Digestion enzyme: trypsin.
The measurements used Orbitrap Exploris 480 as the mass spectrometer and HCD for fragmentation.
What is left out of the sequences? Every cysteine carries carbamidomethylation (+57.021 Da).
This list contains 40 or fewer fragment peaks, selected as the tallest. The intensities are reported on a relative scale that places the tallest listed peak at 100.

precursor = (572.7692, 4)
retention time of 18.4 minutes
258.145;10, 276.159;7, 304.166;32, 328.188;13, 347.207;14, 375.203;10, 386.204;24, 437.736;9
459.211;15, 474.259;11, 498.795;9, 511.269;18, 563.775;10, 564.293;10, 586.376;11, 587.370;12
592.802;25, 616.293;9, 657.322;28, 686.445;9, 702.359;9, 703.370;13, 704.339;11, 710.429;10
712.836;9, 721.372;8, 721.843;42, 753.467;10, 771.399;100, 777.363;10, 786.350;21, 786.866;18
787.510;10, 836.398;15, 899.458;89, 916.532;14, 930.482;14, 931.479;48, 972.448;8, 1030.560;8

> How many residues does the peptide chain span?
Peptide length = 19 residues.

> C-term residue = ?
K, that is, lysine.

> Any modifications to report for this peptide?
None to report.

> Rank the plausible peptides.
TDKPSSTEEEYFAREEIEK
Confidence: 99%
Other contenders: nothing close

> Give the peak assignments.
y2-H2O at 258.145 | y2 at 276.159 | y7^2+ at 437.736 | y8^2+ at 511.269 | y9^2+ at 592.802 | b6 at 616.293 | y10^2+ at 657.322 | y11-H2O^2+ at 712.836 | y11^2+ at 721.843 | y12-H2O^2+ at 777.363 | y16^2+ at 972.448
Another precursor seems to contribute: FVGAPAEDALR, charge 2, m/z 573.30; its peaks: b3 at 304.166 | b4 at 375.203 | y7 at 771.399 | y9 at 899.458